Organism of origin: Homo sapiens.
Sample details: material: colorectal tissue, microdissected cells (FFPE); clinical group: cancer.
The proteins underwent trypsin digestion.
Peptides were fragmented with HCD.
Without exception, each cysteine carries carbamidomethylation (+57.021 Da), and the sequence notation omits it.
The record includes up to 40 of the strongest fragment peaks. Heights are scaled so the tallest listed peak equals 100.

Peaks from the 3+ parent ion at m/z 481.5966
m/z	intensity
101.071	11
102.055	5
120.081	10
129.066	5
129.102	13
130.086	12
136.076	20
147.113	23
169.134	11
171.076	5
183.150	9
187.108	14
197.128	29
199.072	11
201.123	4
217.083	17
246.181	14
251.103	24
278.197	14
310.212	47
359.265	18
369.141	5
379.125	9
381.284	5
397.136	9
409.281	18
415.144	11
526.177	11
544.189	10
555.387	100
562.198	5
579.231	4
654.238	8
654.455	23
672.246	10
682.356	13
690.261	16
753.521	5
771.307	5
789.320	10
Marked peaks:
y1 +K 147.113
y2 +V 246.181
y3 +L 359.265
y5 +PV 555.387
y5(2+) 278.197
y6 +V 654.455
y7 +V 753.521
b5 562.198
b6 +Q 690.261
b7 +V 789.320
y1-H2O 129.102
y1-NH3 130.086
b4-H2O 415.144
b5-H2O 544.189
b6-H2O 672.246
b7-H2O 771.307
a1 102.055
a2 217.083
VP-CO internal 169.134
VP internal 197.128
PVL internal 310.212
VPVL internal 409.281
Q immonium 101.071
Proposed sequence: EDTSEQVVPVLVK (confidence 0.99)
Modifications: none
Monoisotopic mass: 1441.7664 Da
Precursor mass error: +1.1 ppm
Explained intensity: 72%
Protein: Multidrug resistance-associated protein 1 (ABCC1, P33527)
Organism: Homo sapiens
Neutral mass: 1441.768 Da
Order not shown by the fragments: E1-E5, P9-V10